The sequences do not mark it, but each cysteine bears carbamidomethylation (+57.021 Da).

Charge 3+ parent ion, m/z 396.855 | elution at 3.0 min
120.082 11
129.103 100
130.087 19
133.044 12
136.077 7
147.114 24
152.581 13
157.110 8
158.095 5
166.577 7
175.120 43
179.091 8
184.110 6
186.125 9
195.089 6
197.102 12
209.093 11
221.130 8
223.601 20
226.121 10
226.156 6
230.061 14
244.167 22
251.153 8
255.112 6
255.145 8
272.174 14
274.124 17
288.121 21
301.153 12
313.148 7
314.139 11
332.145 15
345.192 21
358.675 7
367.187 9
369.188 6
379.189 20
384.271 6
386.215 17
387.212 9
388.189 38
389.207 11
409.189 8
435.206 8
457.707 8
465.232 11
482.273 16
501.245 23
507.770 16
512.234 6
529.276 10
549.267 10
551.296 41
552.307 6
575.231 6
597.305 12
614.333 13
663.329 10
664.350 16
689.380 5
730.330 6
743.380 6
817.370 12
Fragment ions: y1-H2O (157.110); y1-NH3 (158.095); b3++ (166.577); y1 (175.120); b2 (195.089); b4++ (223.601); y2-NH3 (255.145); y2 (272.174); b5++ (288.121); b3-H2O (314.139); b3 (332.145); y3-NH3 (369.188); y3 (386.215); y4 (501.245); b5 (575.231); y5-NH3 (597.305); y5 (614.333); y6 (743.380)
Putative IDs:
1. HGHNELDNPR [99%]
Modifications: none; Chemical formula: C48H73N19O17; Monoisotopic mass: 1187.5432 Da; Backbone bonds with an ion: 8 of 9; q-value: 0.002; Cleavage: one end was not made by the enzyme

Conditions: Proteolysis: trypsin. Instrument = Q Exactive HF.